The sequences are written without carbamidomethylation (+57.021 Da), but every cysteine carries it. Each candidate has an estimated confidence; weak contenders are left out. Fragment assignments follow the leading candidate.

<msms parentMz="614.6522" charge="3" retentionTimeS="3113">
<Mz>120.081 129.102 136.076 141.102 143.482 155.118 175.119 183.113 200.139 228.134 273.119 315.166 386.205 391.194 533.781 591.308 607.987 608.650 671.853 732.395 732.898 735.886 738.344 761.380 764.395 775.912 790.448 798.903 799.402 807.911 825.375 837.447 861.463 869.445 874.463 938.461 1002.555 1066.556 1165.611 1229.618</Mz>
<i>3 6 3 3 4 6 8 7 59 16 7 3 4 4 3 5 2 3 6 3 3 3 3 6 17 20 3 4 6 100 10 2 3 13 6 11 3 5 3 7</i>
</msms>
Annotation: 175.119 [y1 +R], 391.194 [y3 +TD], 591.308 [y5 +TV], 738.344 [y6 +M[Oxidation]], 825.375 [y7 +S], 938.461 [y8 +I], 1066.556 [y9 +K], 533.781 [y9 2+], 1229.618 [y10 +Y], 671.853 [y11 2+ +I], 735.886 [y12 2+ +Q], 764.395 [y13 2+ +G], 807.911 [y14 2+ +S], 228.134 [b2 +NI], 315.166 [b3 +S], 273.119 [y2-NH3], 761.380 [y7-CH4SO], 874.463 [y8-CH4SO], 1002.555 [y9-CH4SO], 732.395 [y13-CH4SO 2+], 775.912 [y14-CH4SO 2+], 798.903 [y14-H2O 2+], 799.402 [y14-NH3 2+], 200.139 [a2], 608.650 [p-H2O 3+], 386.205 [int. ISGQ], 136.076 [immonium Y], 732.898 [y13-CH4SO 2+ isotope]
Peptide matches: {"NISGQIYKISM[Oxidation]TVTDR": "high, 99%"}
Chemical formula: C78H132N22O27S; Intensity explained: 85%; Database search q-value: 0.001

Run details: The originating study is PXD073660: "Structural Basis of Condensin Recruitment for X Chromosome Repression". Derived from Caenorhabditis elegans. Recorded for this sample: treatment: BS3 cross-linking; dose: 0.5 mM BS3; extract: in-gel trypsin digest of cross-linked bands. Protease: trypsin. Measured on Orbitrap Ascend.